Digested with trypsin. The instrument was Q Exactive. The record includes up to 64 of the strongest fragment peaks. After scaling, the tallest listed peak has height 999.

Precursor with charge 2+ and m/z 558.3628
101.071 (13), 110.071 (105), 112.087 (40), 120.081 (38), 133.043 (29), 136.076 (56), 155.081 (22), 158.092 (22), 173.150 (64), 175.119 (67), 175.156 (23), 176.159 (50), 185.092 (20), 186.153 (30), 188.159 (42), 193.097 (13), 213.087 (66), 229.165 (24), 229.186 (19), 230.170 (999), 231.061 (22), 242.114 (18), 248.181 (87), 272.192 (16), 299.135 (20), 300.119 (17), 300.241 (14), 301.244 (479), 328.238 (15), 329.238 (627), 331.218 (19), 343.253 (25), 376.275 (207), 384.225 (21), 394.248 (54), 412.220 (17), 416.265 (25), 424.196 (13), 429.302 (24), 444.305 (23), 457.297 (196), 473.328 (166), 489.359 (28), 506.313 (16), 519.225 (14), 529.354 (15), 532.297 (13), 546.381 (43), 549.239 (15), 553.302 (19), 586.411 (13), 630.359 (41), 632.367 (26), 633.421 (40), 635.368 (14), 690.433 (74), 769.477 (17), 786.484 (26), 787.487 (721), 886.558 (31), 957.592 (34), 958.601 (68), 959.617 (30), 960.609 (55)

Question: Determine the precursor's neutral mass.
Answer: Neutral mass: 1114.711 Da; formula: (m/z − 1.00728) × 2.

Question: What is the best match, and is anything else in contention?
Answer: [+229.1629]-VPGSGLK[+229.1629], 0.99

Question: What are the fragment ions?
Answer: int PG = 155.081, intact tag = 230.170, int PGS = 242.114, int PGSG = 299.135, a1 = 301.244, b1 = 329.238, y1 = 376.275, y6++ = 394.248, int PGSGL = 412.220, y2 = 489.359, y3-NH3 = 529.354, y3 = 546.381, y5 = 690.433, y6-H2O = 769.477, y6 = 787.487

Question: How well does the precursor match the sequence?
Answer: Calc. m/z 558.3631, error -0.5 ppm.

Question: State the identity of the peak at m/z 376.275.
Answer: The peak at m/z 376.275 belongs to y1, i.e. the last residue (K), charge 1+.

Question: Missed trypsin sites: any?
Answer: The peptide contains none.

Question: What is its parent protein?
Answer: IGLL1 protein (IGLL1, A4IFI0), residues 59 to 65.